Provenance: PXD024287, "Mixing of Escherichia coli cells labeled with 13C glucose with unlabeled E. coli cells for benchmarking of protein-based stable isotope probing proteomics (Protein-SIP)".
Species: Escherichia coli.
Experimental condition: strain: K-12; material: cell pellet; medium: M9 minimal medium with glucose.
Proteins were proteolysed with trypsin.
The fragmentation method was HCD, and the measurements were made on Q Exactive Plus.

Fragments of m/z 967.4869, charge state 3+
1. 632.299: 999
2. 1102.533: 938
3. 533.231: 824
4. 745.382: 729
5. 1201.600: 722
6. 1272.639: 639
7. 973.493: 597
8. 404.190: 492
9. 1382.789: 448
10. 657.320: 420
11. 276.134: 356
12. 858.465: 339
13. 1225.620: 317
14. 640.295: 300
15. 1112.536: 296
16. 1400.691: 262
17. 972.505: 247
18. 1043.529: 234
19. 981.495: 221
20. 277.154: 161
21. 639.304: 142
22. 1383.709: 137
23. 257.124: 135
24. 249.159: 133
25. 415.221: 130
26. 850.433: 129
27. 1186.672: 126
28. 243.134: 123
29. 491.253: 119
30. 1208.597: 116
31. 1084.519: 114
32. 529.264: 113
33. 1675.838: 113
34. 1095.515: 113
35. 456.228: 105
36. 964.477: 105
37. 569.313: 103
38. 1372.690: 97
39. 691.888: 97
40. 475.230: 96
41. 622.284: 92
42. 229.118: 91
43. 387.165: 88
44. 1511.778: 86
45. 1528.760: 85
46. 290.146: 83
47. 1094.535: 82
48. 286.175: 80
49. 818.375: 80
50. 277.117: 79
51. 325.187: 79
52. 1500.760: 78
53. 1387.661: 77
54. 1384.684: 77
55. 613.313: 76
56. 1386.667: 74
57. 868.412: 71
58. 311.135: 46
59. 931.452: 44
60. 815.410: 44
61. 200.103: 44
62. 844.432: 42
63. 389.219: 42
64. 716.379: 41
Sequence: TALENQPNLMIFQQAVEDLIVENDR
Confidence: 99%
Mods: none; Monoisotopic mass: 2899.4386 Da; Mass error: +0.1 ppm; Explained intensity: 80%; Bond coverage: 20 of 24; Protein: tRNA uridine 5-carboxymethylaminomethyl modification enzyme MnmG (mnmG, Q8XAY0); Residues: 110-134; Neutral mass: 2899.439 Da
Ion assignments:
1. 632.299: 999 y5
2. 1102.533: 938 y9
3. 533.231: 824 y4
4. 745.382: 729 y6
5. 1201.600: 722 y10
6. 1272.639: 639 y11
7. 973.493: 597 y8
8. 404.190: 492 y3
9. 1382.789: 448 none
10. 657.320: 420 b6
11. 276.134: 356 int(FQ)
12. 858.465: 339 y7
13. 1225.620: 317 b11
14. 640.295: 300 b6-NH3
15. 1112.536: 296 b10
16. 1400.691: 262 y12
17. 972.505: 247 none
18. 1043.529: 234 none
19. 981.495: 221 b9
20. 277.154: 161 none
21. 639.304: 142 b6-H2O
22. 1383.709: 137 none
23. 257.124: 135 int(QQ)
24. 249.159: 133 none
25. 415.221: 130 b4
26. 850.433: 129 none
27. 1186.672: 126 none
28. 243.134: 123 int(LE)
29. 491.253: 119 none
30. 1208.597: 116 b11-NH3
31. 1084.519: 114 y9-H2O
32. 529.264: 113 b5
33. 1675.838: 113 y14
34. 1095.515: 113 b10-NH3
35. 456.228: 105 int(PNLM)
36. 964.477: 105 b9-NH3
37. 569.313: 103 int(PNLMI)
38. 1372.690: 97 b12
39. 691.888: 97 none
40. 475.230: 96 int(FQQA)
41. 622.284: 92 none
42. 229.118: 91 int(VE)
43. 387.165: 88 y3-NH3
44. 1511.778: 86 none
45. 1528.760: 85 y13
46. 290.146: 83 y2
47. 1094.535: 82 b10-H2O
48. 286.175: 80 b3
49. 818.375: 80 none
50. 277.117: 79 none
51. 325.187: 79 int(PNL)
52. 1500.760: 78 b13
53. 1387.661: 77 none
54. 1384.684: 77 none
55. 613.313: 76 none
56. 1386.667: 74 none
57. 868.412: 71 b8
58. 311.135: 46 none
59. 931.452: 44 none
60. 815.410: 44 none
61. 200.103: 44 int(QA)
62. 844.432: 42 none
63. 389.219: 42 int(IFQ)
64. 716.379: 41 int(PNLMIF)